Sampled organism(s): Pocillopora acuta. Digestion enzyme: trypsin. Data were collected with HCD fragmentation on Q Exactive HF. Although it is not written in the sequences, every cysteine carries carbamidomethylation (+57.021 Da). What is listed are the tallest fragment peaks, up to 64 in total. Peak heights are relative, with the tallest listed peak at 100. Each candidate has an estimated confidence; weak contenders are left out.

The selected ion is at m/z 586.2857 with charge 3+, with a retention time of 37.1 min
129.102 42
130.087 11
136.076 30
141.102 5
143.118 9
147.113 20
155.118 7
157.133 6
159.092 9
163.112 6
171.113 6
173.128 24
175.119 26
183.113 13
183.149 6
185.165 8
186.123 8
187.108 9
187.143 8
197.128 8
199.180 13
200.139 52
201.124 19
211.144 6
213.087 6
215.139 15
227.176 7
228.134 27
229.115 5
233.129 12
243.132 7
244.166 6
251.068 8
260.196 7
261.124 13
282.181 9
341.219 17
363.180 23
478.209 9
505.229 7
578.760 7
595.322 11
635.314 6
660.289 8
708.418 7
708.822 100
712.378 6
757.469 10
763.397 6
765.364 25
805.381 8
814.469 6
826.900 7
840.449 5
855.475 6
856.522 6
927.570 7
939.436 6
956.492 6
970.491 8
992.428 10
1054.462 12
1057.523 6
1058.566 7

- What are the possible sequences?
  NLLPYFPYRDDGMR (99%)

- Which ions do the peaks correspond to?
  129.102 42 ?
130.087 11 ?
136.076 30 immonium Y
141.102 5 ?
143.118 9 ?
147.113 20 ?
155.118 7 ?
157.133 6 ?
159.092 9 ?
163.112 6 ?
171.113 6 ?
173.128 24 ?
175.119 26 y1
183.113 13 ?
183.149 6 internal LP-28
185.165 8 ?
186.123 8 ?
187.108 9 ?
187.143 8 ?
197.128 8 ?
199.180 13 internal LL-28
200.139 52 a2
201.124 19 ?
211.144 6 internal LP
213.087 6 ?
215.139 15 ?
227.176 7 internal LL
228.134 27 b2
229.115 5 ?
233.129 12 internal PY-28
243.132 7 ?
244.166 6 ?
251.068 8 ?
260.196 7 ?
261.124 13 internal PY
282.181 9 ?
341.219 17 b3
363.180 23 y3
478.209 9 y4
505.229 7 y8(2+)
578.760 7 y9(2+)
595.322 11 ?
635.314 6 ?
660.289 8 y10(2+)
708.418 7 ?
708.822 100 y11(2+)
712.378 6 ?
757.469 10 ?
763.397 6 ?
765.364 25 y12(2+)
805.381 8 ?
814.469 6 ?
826.900 7 ?
840.449 5 ?
855.475 6 ?
856.522 6 ?
927.570 7 ?
939.436 6 ?
956.492 6 ?
970.491 8 ?
992.428 10 y8-17
1054.462 12 ?
1057.523 6 ?
1058.566 7 ?

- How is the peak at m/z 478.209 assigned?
  The peak at m/z 478.209 is y4: the last 4 residues (DGMR), charge 1+.